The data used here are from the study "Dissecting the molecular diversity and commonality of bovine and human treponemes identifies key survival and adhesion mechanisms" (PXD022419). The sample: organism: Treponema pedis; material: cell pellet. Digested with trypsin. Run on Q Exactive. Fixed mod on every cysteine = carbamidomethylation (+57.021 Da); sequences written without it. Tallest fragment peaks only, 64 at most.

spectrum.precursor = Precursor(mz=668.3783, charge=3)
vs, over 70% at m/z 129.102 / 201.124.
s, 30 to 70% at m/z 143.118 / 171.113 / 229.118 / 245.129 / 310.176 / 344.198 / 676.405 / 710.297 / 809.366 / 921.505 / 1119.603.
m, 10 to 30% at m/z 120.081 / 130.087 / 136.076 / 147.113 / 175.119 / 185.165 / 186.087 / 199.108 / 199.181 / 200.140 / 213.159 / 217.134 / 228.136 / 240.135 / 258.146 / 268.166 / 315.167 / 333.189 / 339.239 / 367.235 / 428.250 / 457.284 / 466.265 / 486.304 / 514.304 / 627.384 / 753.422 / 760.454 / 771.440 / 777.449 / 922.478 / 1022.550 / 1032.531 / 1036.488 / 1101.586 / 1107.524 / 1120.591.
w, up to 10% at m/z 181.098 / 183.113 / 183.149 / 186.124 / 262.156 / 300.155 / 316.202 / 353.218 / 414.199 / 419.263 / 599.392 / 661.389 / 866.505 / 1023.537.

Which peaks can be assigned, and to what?
147.113	y1
310.176	y2
466.265	y4
676.405	y6
777.449	y7
921.505	y9
1022.550	y10
1119.603	y11
258.146	b2
771.440	b7
129.102	y1-H2O
130.087	y1-NH3
1101.586	y11-H2O
240.135	b2-H2O
753.422	b7-H2O
268.166	internal GLP
344.198	internal PFV
367.235	internal PLGV
457.284	internal PFVL
514.304	internal PFVLG
627.384	internal PFVLGL
120.081	imm. F
136.076	imm. Y

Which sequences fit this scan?
EKPFVLGLPTGSTPLGVYK [secure]
Probably co-isolated: DIANLVMMDSAR (2+, m/z 668.33): y1 175.119, b2 229.118, b3 300.155, y3 333.189, b4 414.199, y6 710.297, y7 809.366, y9 1036.488, y10 1107.524